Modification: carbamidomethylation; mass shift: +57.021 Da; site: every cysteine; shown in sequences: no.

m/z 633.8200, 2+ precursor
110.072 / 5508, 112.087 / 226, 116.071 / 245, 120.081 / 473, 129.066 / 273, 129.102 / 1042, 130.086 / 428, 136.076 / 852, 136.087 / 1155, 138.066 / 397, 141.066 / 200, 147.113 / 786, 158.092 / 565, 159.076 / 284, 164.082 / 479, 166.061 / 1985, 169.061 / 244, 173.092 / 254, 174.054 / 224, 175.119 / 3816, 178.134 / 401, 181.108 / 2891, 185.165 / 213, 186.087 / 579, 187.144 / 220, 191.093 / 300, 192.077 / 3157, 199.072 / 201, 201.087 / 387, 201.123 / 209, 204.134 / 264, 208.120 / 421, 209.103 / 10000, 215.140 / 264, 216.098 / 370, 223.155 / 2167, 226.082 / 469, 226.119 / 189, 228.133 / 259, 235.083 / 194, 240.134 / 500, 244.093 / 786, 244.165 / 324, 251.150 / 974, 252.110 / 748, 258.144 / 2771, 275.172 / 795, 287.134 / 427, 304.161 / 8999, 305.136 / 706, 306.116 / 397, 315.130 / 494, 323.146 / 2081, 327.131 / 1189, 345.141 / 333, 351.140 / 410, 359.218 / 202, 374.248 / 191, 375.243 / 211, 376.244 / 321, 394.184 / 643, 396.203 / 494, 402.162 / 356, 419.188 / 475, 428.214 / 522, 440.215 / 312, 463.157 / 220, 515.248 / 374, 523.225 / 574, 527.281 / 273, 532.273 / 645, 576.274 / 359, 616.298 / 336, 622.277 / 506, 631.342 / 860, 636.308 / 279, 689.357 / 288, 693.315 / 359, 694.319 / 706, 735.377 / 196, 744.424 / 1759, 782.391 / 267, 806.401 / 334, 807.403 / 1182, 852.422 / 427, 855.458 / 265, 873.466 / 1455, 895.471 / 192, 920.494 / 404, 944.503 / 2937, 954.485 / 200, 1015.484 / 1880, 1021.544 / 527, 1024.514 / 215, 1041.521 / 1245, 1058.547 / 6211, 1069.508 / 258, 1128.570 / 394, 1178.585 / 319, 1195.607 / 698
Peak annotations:
ion	m/z
y1+ +R	175.12
y2+ +E	304.16
y3+ +D	419.19
y4+ +L	532.27
y5+ +V	631.34
y6+ +L	744.42
y7+ +E	873.47
y8+ +A	944.50
y9+ +N	1058.55
y10+ +H	1195.61
b2+ +AH	209.10
b3+ +N	323.15
b4+ +A	394.18
b5+ +E	523.23
b6+ +L	636.31
b7+ +V	735.38
y1-NH3+	158.09
y2-NH3+	287.13
y3-NH3+	402.16
y4-NH3+	515.25
y7-H2O+	855.46
y9-NH3+	1041.52
y10-NH3+	1178.59
b2-H2O+	191.09
b3-H2O+	305.14
b3-NH3+	306.12
a2+	181.11
int AE-CO	173.09
int NA	186.09
int AE	201.09
int HN	252.11
int NAE	315.13
int NAEL	428.21
immonium H	110.07
immonium R-NH3	112.09
Match: AHNAELVLDER, probable
Formula: C53H87N17O19
Calculated mass: 1265.6364 Da
Share of listed intensity explained: 61%
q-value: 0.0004
Neutral mass: 1265.625 Da

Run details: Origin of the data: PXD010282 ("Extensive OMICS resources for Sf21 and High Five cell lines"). Species listed for the study: Spodoptera frugiperda and Trichoplusia ni. The proteins underwent trypsin digestion. Peaks come from MaxQuant's processed lists, in which most multiply charged fragments are given as 1+.